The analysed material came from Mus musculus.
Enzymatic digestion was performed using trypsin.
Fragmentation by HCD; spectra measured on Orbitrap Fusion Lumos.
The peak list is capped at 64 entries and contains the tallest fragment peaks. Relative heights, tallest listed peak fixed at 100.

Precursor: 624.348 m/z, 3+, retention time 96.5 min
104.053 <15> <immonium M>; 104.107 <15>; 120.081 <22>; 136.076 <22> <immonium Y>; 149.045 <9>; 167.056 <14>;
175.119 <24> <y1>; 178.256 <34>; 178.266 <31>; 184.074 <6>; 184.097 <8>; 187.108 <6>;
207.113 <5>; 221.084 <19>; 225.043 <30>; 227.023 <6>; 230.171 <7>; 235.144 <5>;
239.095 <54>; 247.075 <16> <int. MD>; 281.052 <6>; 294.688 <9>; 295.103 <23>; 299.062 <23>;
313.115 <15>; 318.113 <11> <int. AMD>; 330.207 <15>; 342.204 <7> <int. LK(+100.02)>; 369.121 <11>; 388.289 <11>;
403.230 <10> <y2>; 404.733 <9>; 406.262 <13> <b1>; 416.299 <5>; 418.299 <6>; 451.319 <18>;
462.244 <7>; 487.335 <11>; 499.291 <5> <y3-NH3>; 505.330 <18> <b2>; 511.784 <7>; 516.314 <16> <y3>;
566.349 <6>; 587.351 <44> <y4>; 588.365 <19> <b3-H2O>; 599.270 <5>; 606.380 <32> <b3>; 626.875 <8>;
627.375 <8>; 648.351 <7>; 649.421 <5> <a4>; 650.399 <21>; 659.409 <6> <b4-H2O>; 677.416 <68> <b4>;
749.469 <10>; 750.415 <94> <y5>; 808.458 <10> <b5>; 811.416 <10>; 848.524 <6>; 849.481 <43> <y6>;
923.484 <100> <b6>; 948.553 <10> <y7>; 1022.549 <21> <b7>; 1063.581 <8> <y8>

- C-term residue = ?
  Arginine [R].

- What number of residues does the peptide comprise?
  The peptide has 13 residues.

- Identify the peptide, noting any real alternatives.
  (+304.21)-TVTAMDVVYALK(+100.02)R - 90%

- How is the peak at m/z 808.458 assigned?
  At m/z 808.458: b5, corresponding to the first 5 residues (TVTAM), charge 1+.

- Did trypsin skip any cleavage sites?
  No site was missed.

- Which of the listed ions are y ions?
  y1, y2, y3, y4, y5, y6, y7 and y8.